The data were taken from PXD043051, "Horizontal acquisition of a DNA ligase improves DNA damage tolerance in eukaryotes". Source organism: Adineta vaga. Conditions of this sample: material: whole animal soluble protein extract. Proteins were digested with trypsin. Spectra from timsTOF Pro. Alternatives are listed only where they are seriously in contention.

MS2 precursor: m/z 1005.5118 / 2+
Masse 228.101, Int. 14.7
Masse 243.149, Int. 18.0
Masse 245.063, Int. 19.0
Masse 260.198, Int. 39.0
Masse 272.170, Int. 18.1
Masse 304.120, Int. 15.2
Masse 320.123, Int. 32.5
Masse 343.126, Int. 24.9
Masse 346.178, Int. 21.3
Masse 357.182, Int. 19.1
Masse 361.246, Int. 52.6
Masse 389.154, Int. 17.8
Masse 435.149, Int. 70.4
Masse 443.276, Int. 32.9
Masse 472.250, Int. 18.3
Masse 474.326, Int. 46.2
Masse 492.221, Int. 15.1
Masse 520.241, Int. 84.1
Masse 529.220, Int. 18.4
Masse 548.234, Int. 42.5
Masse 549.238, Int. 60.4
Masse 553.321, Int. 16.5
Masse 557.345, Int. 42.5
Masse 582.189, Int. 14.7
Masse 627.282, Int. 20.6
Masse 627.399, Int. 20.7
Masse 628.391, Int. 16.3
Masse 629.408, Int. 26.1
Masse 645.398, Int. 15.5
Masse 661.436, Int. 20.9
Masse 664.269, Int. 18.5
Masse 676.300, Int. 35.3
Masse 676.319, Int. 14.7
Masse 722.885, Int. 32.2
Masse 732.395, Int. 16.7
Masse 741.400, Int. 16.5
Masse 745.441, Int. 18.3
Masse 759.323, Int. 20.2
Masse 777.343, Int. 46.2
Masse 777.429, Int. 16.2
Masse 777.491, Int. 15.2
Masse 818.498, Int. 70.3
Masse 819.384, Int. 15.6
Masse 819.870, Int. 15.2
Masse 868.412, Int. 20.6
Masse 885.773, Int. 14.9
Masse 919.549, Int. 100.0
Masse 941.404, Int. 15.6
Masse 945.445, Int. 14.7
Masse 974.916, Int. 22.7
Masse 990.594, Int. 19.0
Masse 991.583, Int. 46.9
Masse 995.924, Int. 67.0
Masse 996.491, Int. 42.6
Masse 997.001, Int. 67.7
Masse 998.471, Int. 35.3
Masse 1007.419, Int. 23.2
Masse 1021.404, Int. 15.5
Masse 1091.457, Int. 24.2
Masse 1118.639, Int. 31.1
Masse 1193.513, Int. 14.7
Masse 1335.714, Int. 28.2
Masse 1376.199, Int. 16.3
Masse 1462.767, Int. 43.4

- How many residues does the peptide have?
  Number of residues: 19.

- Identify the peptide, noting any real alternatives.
  DGFDIQTDQATGTSVLTIK
Confidence in the match: near certain

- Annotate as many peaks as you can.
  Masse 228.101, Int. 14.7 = unassigned
Masse 243.149, Int. 18.0 = unassigned
Masse 245.063, Int. 19.0 = unassigned
Masse 260.198, Int. 39.0 = y2
Masse 272.170, Int. 18.1 = unassigned
Masse 304.120, Int. 15.2 = unassigned
Masse 320.123, Int. 32.5 = b3
Masse 343.126, Int. 24.9 = unassigned
Masse 346.178, Int. 21.3 = unassigned
Masse 357.182, Int. 19.1 = unassigned
Masse 361.246, Int. 52.6 = y3
Masse 389.154, Int. 17.8 = unassigned
Masse 435.149, Int. 70.4 = b4
Masse 443.276, Int. 32.9 = unassigned
Masse 472.250, Int. 18.3 = unassigned
Masse 474.326, Int. 46.2 = y4
Masse 492.221, Int. 15.1 = unassigned
Masse 520.241, Int. 84.1 = a5
Masse 529.220, Int. 18.4 = unassigned
Masse 548.234, Int. 42.5 = b5
Masse 549.238, Int. 60.4 = unassigned
Masse 553.321, Int. 16.5 = unassigned
Masse 557.345, Int. 42.5 = unassigned
Masse 582.189, Int. 14.7 = unassigned
Masse 627.282, Int. 20.6 = unassigned
Masse 627.399, Int. 20.7 = unassigned
Masse 628.391, Int. 16.3 = unassigned
Masse 629.408, Int. 26.1 = unassigned
Masse 645.398, Int. 15.5 = unassigned
Masse 661.436, Int. 20.9 = unassigned
Masse 664.269, Int. 18.5 = unassigned
Masse 676.300, Int. 35.3 = b6
Masse 676.319, Int. 14.7 = unassigned
Masse 722.885, Int. 32.2 = y14-H2O²⁺
Masse 732.395, Int. 16.7 = unassigned
Masse 741.400, Int. 16.5 = unassigned
Masse 745.441, Int. 18.3 = unassigned
Masse 759.323, Int. 20.2 = b7-H2O
Masse 777.343, Int. 46.2 = b7
Masse 777.429, Int. 16.2 = unassigned
Masse 777.491, Int. 15.2 = unassigned
Masse 818.498, Int. 70.3 = y8
Masse 819.384, Int. 15.6 = unassigned
Masse 819.870, Int. 15.2 = unassigned
Masse 868.412, Int. 20.6 = unassigned
Masse 885.773, Int. 14.9 = unassigned
Masse 919.549, Int. 100.0 = y9
Masse 941.404, Int. 15.6 = unassigned
Masse 945.445, Int. 14.7 = unassigned
Masse 974.916, Int. 22.7 = unassigned
Masse 990.594, Int. 19.0 = y10
Masse 991.583, Int. 46.9 = unassigned
Masse 995.924, Int. 67.0 = unassigned
Masse 996.491, Int. 42.6 = parent-H2O²⁺
Masse 997.001, Int. 67.7 = parent-NH3²⁺
Masse 998.471, Int. 35.3 = unassigned
Masse 1007.419, Int. 23.2 = unassigned
Masse 1021.404, Int. 15.5 = unassigned
Masse 1091.457, Int. 24.2 = b10
Masse 1118.639, Int. 31.1 = y11
Masse 1193.513, Int. 14.7 = unassigned
Masse 1335.714, Int. 28.2 = unassigned
Masse 1376.199, Int. 16.3 = unassigned
Masse 1462.767, Int. 43.4 = y14

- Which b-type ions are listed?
  b3, b4, b5, b6, b7 and b10.